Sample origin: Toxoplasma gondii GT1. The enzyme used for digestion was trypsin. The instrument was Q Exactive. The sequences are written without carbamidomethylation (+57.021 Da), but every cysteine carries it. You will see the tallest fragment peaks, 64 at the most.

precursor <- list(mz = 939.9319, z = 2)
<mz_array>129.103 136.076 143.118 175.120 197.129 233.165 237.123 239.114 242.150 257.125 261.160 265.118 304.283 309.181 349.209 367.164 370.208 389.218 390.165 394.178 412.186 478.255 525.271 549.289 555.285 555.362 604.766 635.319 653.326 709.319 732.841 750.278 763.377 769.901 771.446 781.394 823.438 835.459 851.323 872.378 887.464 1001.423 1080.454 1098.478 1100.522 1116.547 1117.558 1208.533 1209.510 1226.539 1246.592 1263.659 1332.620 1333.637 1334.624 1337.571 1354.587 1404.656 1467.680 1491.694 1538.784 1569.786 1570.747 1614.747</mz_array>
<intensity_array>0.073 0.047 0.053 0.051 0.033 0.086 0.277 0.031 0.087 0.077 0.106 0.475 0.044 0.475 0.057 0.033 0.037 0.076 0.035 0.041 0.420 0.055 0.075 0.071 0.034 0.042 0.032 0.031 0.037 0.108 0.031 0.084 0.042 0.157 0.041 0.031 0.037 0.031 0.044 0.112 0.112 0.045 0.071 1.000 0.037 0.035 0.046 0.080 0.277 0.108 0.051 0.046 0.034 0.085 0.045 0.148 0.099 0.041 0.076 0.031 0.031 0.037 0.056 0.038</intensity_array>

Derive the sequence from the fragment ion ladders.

The neutral mass of the precursor (m/z 939.9319, 2+) is 1877.849 Da.

y ions, from the C-terminus, starting at water plus a proton (19.018):
y? 349.209: +330.191 = a gap, not read here
y? 478.255: +129.046 = E
y? 549.289: +71.034 = A
y? 709.319: +160.030 = C(+57.02)
y? 872.378: +163.059 = Y
y? 1001.423: +129.045 = E
y? 1098.478: +97.055 = P
y? 1226.539: +128.061 = Q
y? 1354.587: +128.048 = Q
y? 1467.680: +113.093 = L/I
y? 1614.747: +147.067 = F
Delta mass, final y ion to intact peptide (MH+): 264.11 = possibly T + Y (order not shown)

From the N-terminus, the b series, with one proton (1.007) as its origin:
b2 265.118: +264.111 = possibly T + Y (order not shown)
b3 412.186: +147.068 = F
b4 525.271: +113.085 = L/I
b5 653.326: +128.055 = Q
b6 781.394: +128.068 = Q

Sequence with mass gaps: (264.111 Da)FLQQPEYCAE(330.191 Da). L is written for L/I.

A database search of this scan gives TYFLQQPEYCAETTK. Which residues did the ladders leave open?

Gap 264.111 -> TY (264.111)
Gap 330.191 -> TTK (330.190)
Whole peptide: calculated 1877.851 Da, measured 1877.849.

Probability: 99%
What each peak is: 1098.478 y9 | 265.118 b2 | 412.186 b3 | 237.123 a2 | 1209.510 y10-NH3 | 1337.571 y11-NH3 | 872.378 y7 | 709.319 y6 | 1226.539 y10 | 261.160 internal FL | 1354.587 y11 | 242.150 internal LQ | 233.165 internal FL-CO | 750.278 internal PEYCAE | 1208.533 y10-H2O | 257.125 internal QQ | 389.218 internal FLQ | 1467.680 y12 | 525.271 b4 | 129.103 y1-H2O | 1080.454 y9-H2O | 549.289 y5 | 349.209 y3 | 478.255 y4 | 136.076 Imm-Y | 1001.423 y8 | 763.377 b6-H2O | 394.178 b3-H2O | 1614.747 y13 | 370.208 internal LQQ | 653.326 b5 | 390.165 internal PEY | 604.766 y10-H2O²⁺ | 781.394 b6 | 635.319 b5-H2O